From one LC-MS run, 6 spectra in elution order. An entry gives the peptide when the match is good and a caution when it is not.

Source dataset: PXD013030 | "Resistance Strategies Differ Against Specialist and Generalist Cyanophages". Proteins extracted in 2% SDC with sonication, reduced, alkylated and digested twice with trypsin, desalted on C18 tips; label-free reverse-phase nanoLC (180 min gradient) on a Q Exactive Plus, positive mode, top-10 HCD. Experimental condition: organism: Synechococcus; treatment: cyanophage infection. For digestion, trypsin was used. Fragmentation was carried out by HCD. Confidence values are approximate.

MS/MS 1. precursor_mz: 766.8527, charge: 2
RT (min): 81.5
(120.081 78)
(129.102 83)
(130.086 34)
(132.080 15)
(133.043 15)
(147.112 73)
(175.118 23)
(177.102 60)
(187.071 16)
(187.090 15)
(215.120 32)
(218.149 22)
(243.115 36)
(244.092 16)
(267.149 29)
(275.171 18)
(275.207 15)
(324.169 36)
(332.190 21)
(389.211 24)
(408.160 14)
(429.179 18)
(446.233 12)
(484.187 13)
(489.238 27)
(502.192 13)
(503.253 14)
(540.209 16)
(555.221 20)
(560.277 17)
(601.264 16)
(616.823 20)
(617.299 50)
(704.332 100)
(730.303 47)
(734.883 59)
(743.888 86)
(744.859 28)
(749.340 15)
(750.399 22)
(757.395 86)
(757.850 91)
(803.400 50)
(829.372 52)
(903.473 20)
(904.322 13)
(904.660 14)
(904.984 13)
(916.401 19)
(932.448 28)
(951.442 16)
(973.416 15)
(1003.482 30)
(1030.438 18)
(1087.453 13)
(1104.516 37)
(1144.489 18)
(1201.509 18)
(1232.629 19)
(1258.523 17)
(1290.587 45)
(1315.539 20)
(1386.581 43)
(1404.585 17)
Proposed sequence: no peptide assigned

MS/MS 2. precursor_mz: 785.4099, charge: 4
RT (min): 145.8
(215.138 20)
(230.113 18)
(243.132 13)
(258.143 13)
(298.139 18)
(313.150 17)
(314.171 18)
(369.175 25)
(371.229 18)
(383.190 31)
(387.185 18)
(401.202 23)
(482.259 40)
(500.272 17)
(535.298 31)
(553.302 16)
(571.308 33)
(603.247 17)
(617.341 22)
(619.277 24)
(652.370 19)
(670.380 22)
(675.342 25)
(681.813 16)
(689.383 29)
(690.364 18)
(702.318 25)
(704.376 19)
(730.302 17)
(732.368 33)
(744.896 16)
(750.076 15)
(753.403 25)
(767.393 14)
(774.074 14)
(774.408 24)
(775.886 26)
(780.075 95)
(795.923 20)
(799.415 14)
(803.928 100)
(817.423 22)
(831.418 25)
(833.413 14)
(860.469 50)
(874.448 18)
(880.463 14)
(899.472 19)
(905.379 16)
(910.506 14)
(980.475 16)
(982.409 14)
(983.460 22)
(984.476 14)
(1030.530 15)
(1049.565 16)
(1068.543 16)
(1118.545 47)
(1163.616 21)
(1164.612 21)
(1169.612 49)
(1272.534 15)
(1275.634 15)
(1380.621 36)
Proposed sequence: AIESVAVEP[Oxidation]SHSPVITQTINGETVKPGPHK - doubtful, 15%; alternatively AIESVAVEPSHSP[Oxidation]VITQTINGETVKPGPHK - doubtful, 10%; alternatively AIESVAVEPSH[Oxidation]SPVITQTINGETVKPGPHK - doubtful, 10%; alternatively none of these - leaning, 65%
The doubt is over which residue is modified.
Fragment matches (top candidate): 258.143 is internal SVA; 314.171 is b3; 383.190 is b4-H2O; 387.185 is internal ESVA; 401.202 is b4; 482.259 is b5-H2O; 500.272 is b5; 535.298 is y5; 553.302 is b6-H2O; 571.308 is b6; 652.370 is b7-H2O; 670.380 is b7; 689.383 is y13^2; 744.896 is y14-NH3^2; 753.403 is y14^2; 799.415 is b8; 803.928 is y15^2; 817.423 is b16^2; 860.469 is y16^2; 880.463 is y25^3; 1049.565 is y10; 1118.545 is b11-H2O; 1163.616 is y11; 1164.612 is y11 M+1

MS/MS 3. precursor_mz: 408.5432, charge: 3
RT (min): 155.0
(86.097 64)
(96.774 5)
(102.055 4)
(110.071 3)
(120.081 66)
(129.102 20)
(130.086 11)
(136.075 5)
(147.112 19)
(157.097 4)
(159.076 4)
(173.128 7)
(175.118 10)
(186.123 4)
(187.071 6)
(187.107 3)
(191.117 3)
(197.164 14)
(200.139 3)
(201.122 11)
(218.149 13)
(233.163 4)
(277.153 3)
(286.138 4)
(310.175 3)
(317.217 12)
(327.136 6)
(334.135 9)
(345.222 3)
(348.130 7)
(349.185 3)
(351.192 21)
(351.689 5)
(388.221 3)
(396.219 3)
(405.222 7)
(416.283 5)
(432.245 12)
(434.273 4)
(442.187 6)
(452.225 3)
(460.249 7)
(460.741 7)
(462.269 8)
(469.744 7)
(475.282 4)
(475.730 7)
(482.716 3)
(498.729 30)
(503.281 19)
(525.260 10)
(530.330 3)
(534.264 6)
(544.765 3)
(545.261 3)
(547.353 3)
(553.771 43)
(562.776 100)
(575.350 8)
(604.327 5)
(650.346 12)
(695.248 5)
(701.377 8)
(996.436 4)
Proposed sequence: VGEEIEIVGIK plus a calcium ion in place of two protons (+37.947 Da), site not determined - fairly confident, 90%
Fragment matches: 86.097 is L/I immonium; 102.055 is E immonium; 129.102 is a2; 130.086 is y1-NH3; 147.112 is y1; 157.097 is b2; 159.076 is internal GE-CO; 187.071 is internal GE; 286.138 is b3; 317.217 is y3; 396.219 is y7-H2O^2; 405.222 is y7^2; 416.283 is y4; 460.741 is y8-H2O^2; 469.744 is y8^2; 525.260 is y9-H2O^2; 534.264 is y9^2; 553.771 is y10-H2O^2; 562.776 is y10^2; 695.248 is b6

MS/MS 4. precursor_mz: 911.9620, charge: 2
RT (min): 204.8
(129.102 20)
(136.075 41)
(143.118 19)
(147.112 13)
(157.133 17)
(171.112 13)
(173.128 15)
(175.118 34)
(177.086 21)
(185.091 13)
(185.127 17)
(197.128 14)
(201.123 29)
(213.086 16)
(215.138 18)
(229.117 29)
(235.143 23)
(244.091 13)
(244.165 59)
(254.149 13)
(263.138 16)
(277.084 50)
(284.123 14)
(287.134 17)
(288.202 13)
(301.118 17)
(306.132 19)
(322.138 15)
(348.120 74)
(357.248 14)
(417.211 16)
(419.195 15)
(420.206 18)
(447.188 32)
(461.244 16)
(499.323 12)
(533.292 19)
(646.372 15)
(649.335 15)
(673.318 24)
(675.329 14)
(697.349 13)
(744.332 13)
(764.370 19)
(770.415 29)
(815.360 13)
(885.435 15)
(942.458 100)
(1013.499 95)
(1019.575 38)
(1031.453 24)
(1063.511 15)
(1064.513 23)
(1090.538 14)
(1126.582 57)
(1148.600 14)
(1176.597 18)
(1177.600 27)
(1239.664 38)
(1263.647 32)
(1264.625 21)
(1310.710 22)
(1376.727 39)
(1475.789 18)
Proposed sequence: M[Oxidation]EAVLDEPYILLTD[Carbamidomethyl]K - leaning, 75%; alternatively none of these - doubtful, 25%
Fragment matches: 129.102 is y1-H2O; 136.075 is Y immonium; 147.112 is y1; 213.086 is b2-CH4SO; 277.084 is b2; 284.123 is b3-CH4SO; 348.120 is b3; 419.195 is a4; 420.206 is y3; 447.188 is b4; 533.292 is y4; 646.372 is y5; 1019.575 is y8; 1148.600 is y9; 1263.647 is y10; 1376.727 is y11; 1475.789 is y12

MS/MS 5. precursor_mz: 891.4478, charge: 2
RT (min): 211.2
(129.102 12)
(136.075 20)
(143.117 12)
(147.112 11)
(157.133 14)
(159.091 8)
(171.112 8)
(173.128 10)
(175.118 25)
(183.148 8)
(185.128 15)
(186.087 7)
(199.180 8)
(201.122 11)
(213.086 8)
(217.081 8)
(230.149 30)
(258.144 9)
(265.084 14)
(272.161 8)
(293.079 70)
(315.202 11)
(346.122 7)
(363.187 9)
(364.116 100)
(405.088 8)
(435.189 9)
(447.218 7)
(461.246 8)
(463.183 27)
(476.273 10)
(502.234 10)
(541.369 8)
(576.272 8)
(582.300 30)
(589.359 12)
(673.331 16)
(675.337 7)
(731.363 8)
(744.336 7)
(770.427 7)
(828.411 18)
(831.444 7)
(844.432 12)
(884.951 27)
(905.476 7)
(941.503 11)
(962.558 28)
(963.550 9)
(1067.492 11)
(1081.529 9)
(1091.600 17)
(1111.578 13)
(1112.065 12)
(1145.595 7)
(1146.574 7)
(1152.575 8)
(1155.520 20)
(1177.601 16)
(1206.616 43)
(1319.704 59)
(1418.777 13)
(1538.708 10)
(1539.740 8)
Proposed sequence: M[Dioxidation]EAVLDEPYILLTDK - fairly confident, 85%; alternatively none of these - doubtful, 15%
Explained intensity: 49%
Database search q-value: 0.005
Fragment matches: 129.102 is y1-H2O; 136.075 is Y immonium; 143.117 is internal AV-CO; 147.112 is y1; 171.112 is internal AV; 217.081 is internal TD; 265.084 is a2; 293.079 is b2; 363.187 is y3; 364.116 is b3; 435.189 is a4; 463.183 is b4; 476.273 is y4; 576.272 is b5; 589.359 is y5; 962.558 is y8; 1091.600 is y9; 1206.616 is y10; 1319.704 is y11; 1418.777 is y12

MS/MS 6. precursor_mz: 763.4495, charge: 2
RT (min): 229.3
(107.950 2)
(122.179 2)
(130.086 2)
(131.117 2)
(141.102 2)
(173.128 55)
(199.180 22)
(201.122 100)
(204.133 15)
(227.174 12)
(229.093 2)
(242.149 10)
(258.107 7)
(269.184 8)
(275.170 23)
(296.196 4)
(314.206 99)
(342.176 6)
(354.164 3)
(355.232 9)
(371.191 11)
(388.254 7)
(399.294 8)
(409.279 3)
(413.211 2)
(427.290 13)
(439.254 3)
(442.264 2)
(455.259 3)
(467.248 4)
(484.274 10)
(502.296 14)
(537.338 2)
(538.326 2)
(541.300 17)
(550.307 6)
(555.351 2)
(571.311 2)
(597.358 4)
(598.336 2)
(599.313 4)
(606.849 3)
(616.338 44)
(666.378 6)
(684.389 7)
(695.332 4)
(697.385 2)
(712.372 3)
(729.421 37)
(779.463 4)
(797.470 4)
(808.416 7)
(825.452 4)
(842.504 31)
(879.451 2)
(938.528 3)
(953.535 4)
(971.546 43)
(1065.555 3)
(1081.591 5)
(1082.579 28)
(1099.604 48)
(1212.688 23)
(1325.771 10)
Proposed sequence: none found